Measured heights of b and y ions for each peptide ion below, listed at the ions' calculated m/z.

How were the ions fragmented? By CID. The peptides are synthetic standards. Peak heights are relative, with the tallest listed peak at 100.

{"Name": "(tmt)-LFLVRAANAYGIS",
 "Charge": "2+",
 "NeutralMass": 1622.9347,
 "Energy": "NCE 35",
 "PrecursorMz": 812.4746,
 "mz": [343.254, 490.323, 500.829, 557.850, 593.369, 603.407, 674.901, 695.336, 702.475, 703.411, 759.953, 766.373, 858.576, 922.474, 929.613, 1000.651, 1021.543, 1114.693, 1134.627, 1185.731, 1281.695, 1348.794, 1405.815],
 "intensity": [6, 5, 1, 10, 12, 6, 29, 5, 11, 100, 48, 2, 3, 4, 1, 4, 5, 3, 5, 5, 11, 3, 9],
 "assignment": ["b1+", "b2+", "b7++", "b8++", "b9++", "b3+", "b10++", "y7+", "b4+", "b11++", "b12++", "y8+", "b5+", "y9+", "b6+", "b7+", "y10+", "b8+", "y11+", "b9+", "y12+", "b10+", "b11+"]}

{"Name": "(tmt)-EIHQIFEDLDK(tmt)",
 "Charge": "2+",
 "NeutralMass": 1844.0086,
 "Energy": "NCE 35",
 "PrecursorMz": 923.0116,
 "mz": [359.213, 376.276, 472.297, 491.303, 604.387, 609.356, 621.322, 677.864, 687.367, 719.414, 735.377, 737.414, 743.909, 848.456, 850.498, 995.525, 997.567, 1108.609, 1126.609, 1236.667, 1241.636, 1354.720, 1373.726, 1469.747, 1486.810],
 "intensity": [44, 100, 40, 13, 83, 44, 2, 1, 7, 36, 3, 84, 6, 25, 65, 87, 24, 67, 26, 30, 85, 10, 52, 76, 20],
 "assignment": ["b1+", "y1+", "b2+", "y2+", "y3+", "b3+", "b8++", "b9++", "y9++", "y4+", "b10++", "b4+", "y10++", "y5+", "b5+", "y6+", "b6+", "y7+", "b7+", "y8+", "b8+", "b9+", "y9+", "b10+", "y10+"]}

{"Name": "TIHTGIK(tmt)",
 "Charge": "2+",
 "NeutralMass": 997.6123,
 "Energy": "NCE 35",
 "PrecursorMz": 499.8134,
 "mz": [352.198, 376.276, 392.748, 449.290, 453.246, 489.360, 510.267, 546.381, 623.351, 647.429, 784.488],
 "intensity": [18, 25, 100, 2, 12, 7, 3, 31, 10, 38, 4],
 "assignment": ["b3+", "y1+", "y5++", "y6++", "b4+", "y2+", "b5+", "y3+", "b6+", "y4+", "y5+"]}

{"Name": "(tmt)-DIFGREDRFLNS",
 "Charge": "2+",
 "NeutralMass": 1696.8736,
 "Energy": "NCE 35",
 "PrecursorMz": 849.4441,
 "mz": [345.197, 458.281, 531.775, 605.350, 609.825, 620.807, 636.346, 662.371, 677.349, 683.359, 739.901, 751.373, 796.923, 818.472, 880.416, 947.515, 1062.542, 1240.607, 1353.691],
 "intensity": [8, 3, 5, 3, 7, 2, 36, 2, 100, 3, 9, 14, 37, 19, 3, 11, 38, 1, 4],
 "assignment": ["b1+", "b2+", "b7++", "b3+", "b8++", "y10++", "y5+", "b4+", "y11++", "b9++", "b10++", "y6+", "b11++", "b5+", "y7+", "b6+", "b7+", "y10+", "y11+"]}

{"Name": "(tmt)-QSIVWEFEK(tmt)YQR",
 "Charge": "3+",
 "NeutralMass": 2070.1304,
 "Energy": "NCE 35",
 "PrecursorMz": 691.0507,
 "mz": [358.229, 412.253, 445.261, 466.241, 550.309, 558.345, 614.830, 657.413, 707.869, 757.404, 803.456, 813.946, 843.493, 857.462, 884.987, 949.017, 972.535, 1248.646],
 "intensity": [33, 50, 8, 8, 75, 25, 33, 58, 17, 25, 42, 8, 17, 33, 25, 100, 42, 17],
 "assignment": ["b1+", "y4++", "b2+", "y3+", "y6++", "b3+", "y7++", "b4+", "y8++", "y9++", "b9++", "y10++", "b5+", "y11++", "b10++", "b11++", "b6+", "b8+"]}

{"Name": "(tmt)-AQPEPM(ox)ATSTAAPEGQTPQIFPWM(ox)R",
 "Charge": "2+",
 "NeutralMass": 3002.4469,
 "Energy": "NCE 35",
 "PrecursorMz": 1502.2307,
 "mz": [429.266, 605.286, 655.361, 752.414, 753.364, 801.890, 970.487, 1071.534, 1090.550, 1191.598, 1259.614, 1288.101, 1319.656, 1330.651, 1376.678, 1401.688, 1602.773, 1627.783, 1673.810, 1744.848, 1812.864, 1845.895, 1913.911, 1932.927],
 "intensity": [20, 20, 90, 30, 10, 10, 10, 20, 50, 20, 10, 20, 10, 40, 40, 100, 100, 30, 30, 10, 10, 10, 20, 10],
 "assignment": ["b2+", "y4+", "b4+", "b5+", "y12++", "y13++", "b7+", "b8+", "y8+", "y9+", "b10+", "y23++", "y10+", "b11+", "y11+", "b12+", "y13+", "b14+", "y14+", "y15+", "b16+", "y16+", "b17+", "y17+"]}

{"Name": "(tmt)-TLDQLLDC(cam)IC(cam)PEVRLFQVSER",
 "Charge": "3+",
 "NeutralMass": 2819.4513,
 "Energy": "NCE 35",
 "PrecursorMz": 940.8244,
 "mz": [331.218, 391.194, 444.302, 490.262, 517.791, 559.329, 567.325, 618.321, 680.373, 687.387, 760.388, 765.389, 800.472, 816.930, 878.473, 896.945, 913.556, 954.459, 972.000, 1011.001, 1028.583, 1067.543, 1102.076, 1131.572, 1133.643, 1166.106, 1188.613, 1215.640, 1245.628, 1259.156, 1301.697, 1323.677, 1461.728, 1687.823, 1792.883],
 "intensity": [5, 3, 7, 2, 1, 55, 31, 2, 13, 17, 10, 6, 20, 3, 10, 100, 13, 10, 6, 10, 73, 12, 4, 69, 3, 16, 19, 8, 26, 9, 11, 44, 7, 9, 1],
 "assignment": ["b1+", "y3+", "b2+", "y4+", "y8++", "b3+", "y9++", "y5+", "y11++", "b4+", "y12++", "y6+", "b5+", "y13++", "y7+", "y14++", "b6+", "y15++", "b14++", "y16++", "b7+", "y17++", "b16++", "y18++", "y9+", "b17++", "b8+", "b18++", "y20++", "b19++", "b9+", "b20++", "b10+", "b12+", "y14+"]}

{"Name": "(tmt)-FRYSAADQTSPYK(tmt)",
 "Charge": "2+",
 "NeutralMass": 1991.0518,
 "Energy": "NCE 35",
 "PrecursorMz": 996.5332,
 "mz": [376.276, 377.239, 463.258, 533.340, 539.339, 635.325, 636.392, 648.835, 678.841, 696.403, 723.424, 783.435, 808.418, 808.899, 824.472, 854.472, 925.509, 952.530, 1040.536, 1067.557, 1138.594, 1168.595, 1209.631, 1269.642, 1296.663, 1356.675, 1459.727, 1615.828, 1616.791],
 "intensity": [16, 4, 5, 2, 3, 2, 29, 2, 2, 1, 12, 4, 3, 1, 6, 3, 8, 57, 100, 6, 2, 2, 2, 4, 4, 6, 4, 2, 10],
 "assignment": ["y1+", "b1+", "b6++", "b2+", "y2+", "b9++", "y3+", "y10++", "b10++", "b3+", "y4+", "b4+", "y12++", "b12++", "y5+", "b5+", "b6+", "y6+", "b7+", "y7+", "y8+", "b8+", "y9+", "b9+", "y10+", "b10+", "y11+", "y12+", "b12+"]}